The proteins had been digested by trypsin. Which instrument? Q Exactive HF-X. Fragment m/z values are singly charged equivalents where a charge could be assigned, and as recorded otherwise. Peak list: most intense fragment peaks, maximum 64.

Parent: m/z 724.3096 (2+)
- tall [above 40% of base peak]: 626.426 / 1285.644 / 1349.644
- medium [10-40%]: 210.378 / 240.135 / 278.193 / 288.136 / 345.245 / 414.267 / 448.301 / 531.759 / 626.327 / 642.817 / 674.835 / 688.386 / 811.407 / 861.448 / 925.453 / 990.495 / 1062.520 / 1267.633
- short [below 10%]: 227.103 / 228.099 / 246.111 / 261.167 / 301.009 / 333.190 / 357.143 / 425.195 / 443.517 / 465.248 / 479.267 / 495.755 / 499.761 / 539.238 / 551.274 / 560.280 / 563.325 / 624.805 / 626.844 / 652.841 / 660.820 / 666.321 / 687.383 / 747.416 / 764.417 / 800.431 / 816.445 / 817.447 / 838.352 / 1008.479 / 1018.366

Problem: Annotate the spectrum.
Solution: y2 +PR(+6) 278.19 | y4 +AV 448.30 | y5 +D 563.33 | y7 +TM(ox) 811.41 | y8 +N 925.45 | y9 +H 1062.52 | y9(2+) 531.76 | y2-17 261.17 | y7-64 747.42 | y8-64 861.45 | y9-64(2+) 499.76 | y11-18(2+) 624.81 | b3-98 288.14 | b4-98 425.20 | b5-98 539.24

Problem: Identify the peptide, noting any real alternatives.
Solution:
  T(ph)FGHNTM(ox)DAVPR(+6), 99%

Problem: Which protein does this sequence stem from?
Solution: Solute carrier family 12 member 2 (SLC12A2, P55011), residues 212 to 223.